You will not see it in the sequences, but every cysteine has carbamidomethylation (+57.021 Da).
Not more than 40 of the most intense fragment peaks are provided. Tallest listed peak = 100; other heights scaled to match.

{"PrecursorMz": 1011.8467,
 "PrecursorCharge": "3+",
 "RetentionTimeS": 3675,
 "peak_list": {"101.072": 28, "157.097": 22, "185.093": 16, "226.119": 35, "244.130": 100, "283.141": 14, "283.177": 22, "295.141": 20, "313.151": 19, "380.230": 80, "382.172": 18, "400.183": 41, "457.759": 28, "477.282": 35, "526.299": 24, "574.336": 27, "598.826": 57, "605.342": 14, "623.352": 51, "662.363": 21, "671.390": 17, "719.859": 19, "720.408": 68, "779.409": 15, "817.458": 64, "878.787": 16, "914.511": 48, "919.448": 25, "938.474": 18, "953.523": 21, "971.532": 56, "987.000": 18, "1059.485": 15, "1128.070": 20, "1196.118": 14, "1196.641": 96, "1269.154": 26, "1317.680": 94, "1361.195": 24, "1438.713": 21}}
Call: SPQSPPGKPQGPPPQGGNQ[Deamidated]PQGPPPPPGKPQ
ID confidence: 35%
Lower-ranked matches: SPQSPPGKPQGPPPQGGN[Deamidated]QPQGPPPPPGKPQ (35%); SPQSPPGKPQGPPPQ[Deamidated]GGNQPQGPPPPPGKPQ (30%)
Same sequence; the site is what is uncertain.
Protein match: Basic salivary proline-rich protein 1 (PRB1, P04280) | Protein positions: 272-302 | Taxon: Homo sapiens
Peak annotations for the leading candidate: 101.072: imm Q; 157.097: a2; 185.093: b2; 226.119: y2-H2O; 244.130: y2; 283.141: PQG internal; 283.177: PGK internal; 295.141: b3-H2O; 313.151: b3; 380.230: PPGK internal; 382.172: b4-H2O; 400.183: b4; 457.759: y9++; 477.282: PPGKP internal; 526.299: y5; 574.336: PPPPGK internal; 598.826: y12++; 605.342: PPGKPQ internal; 623.352: y6; 720.408: y7; 779.409: b8; 817.458: y8; 914.511: y9; 919.448: b19++; 938.474: y19++; 971.532: y10; 987.000: y20++; 1128.070: y23++; 1196.641: y12; 1269.154: y26++; 1317.680: y27++; 1361.195: y28++

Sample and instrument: Sample organism: Homo sapiens. Recorded for this sample: material: stimulated saliva; extract: LysC and trypsin digest; method: nano-LC C18 reversed phase, Q Exactive HF, top12 DDA HCD. Peptide fragmentation: HCD.